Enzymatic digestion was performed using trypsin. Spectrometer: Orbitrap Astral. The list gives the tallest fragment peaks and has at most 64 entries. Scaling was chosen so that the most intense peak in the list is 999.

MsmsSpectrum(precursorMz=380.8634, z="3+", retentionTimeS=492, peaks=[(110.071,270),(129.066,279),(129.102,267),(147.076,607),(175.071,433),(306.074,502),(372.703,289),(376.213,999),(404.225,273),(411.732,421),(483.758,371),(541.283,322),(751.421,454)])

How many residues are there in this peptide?
It has 11 residues.

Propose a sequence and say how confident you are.
SSGSAPIHQTR
ID confidence: near certain
Close rivals: none in contention

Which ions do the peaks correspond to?
110.071 -> Imm-H | 147.076 -> a2 | 175.071 -> b2 | 376.213 -> y6^2 | 404.225 -> y3 | 411.732 -> y7^2 | 483.758 -> y9^2 | 541.283 -> y4 | 751.421 -> y6

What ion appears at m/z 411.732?
The ion observed at m/z 411.732 is y7^2. It represents the last 7 residues (APIHQTR), charge 2+.

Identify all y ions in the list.
y3, y4, y6, y7 and y9.

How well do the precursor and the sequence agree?
Error in ppm: 0.0 (calculated m/z 380.8634).